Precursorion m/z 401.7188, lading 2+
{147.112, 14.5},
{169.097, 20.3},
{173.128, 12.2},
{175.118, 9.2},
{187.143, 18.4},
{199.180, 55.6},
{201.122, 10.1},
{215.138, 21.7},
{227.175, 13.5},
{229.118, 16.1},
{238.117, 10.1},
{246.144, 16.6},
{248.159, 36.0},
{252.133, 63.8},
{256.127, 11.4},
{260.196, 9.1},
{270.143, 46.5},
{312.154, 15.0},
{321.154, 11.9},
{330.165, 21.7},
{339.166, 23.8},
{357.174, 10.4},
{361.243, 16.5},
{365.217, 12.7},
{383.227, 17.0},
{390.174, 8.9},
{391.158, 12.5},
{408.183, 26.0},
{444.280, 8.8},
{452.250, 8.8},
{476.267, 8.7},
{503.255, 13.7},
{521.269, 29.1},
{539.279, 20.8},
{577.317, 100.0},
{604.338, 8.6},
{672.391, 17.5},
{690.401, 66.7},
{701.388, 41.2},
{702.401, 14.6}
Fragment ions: y1+ (147.112) | y2+ (248.159) | y3+ (361.243) | y4+ (476.267) | y5+ (577.317) | b2+ (169.097) | PGT-H2O internal (238.117) | PGT internal (256.127) | TDL-H2O internal (312.154) | TDL internal (330.165)
Proposed peptide: APGTDLTK, probability 0.98
Calculated mass: 801.4232 Da
Error: -0.2 ppm
Explained intensity: 28%
Backbone bonds with an ion: 6 of 7
Source protein: Keratin, type I cytoskeletal 24 (KRT24, Q2M2I5)
Location: 305-312
Observed mass: 801.423 Da
Cleavage: one end was not made by the enzyme
Order not fixed by the main ion series: A1-P2

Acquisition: Taxon: Homo sapiens. Proteolysis was carried out with trypsin. MS instrument: Q Exactive. These are deconvoluted peaks, so an ion of higher charge, the precursor included, can appear at its 1+ m/z.